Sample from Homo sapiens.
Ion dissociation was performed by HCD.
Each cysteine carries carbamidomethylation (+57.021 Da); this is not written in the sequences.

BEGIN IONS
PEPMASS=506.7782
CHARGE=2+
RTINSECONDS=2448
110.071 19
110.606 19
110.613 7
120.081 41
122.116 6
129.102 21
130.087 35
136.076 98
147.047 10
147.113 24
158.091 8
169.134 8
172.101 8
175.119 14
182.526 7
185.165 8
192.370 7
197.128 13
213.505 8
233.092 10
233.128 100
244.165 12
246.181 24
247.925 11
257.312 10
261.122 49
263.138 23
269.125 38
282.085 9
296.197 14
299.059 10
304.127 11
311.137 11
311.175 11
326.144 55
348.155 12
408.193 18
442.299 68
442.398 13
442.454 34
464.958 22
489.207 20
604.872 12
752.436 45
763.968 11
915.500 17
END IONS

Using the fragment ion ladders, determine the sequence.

Neutral mass 1011.542 Da (precursor m/z 506.7782, 2+).

y series, C-terminal residue first, counted from water plus a proton (19.018):
y1 147.113: +128.095 = K
y2 246.181: +99.068 = V
y4 442.299: +196.118 = a mass that would fit P + V
y6 752.436: +310.137 = a mass that would fit F + Y
y7 915.500: +163.064 = Y
End of the y ladder to MH+: 97.05 = P

b ladder, starting at 1.007 for a proton, read from the N-terminus:
b2 261.122: +260.115 = a mass that would fit L/I + M(+15.99), or P + Y
b3 408.193: +147.071 = F

Joining the ladders at b 408.193 and y 442.299: 163.06 = Y

From these steps alone: PYFY[196.118 Da]VK.

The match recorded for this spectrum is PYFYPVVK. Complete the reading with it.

196.118 Da is PV, whose residues add up to 196.121.
Whole peptide: calculated 1011.543 Da, measured 1011.542.

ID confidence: 0.99
Peaks accounted for:
147.113 → y1
246.181 → y2
442.299 → y4
752.436 → y6
915.500 → y7
261.122 → b2
408.193 → b3
129.102 → y1-18
130.087 → y1-17
233.128 → a2
169.134 → int(PV-28)
197.128 → int(PV)
296.197 → int(PVV)
311.137 → int(YF)
120.081 → F immonium
136.076 → Y immonium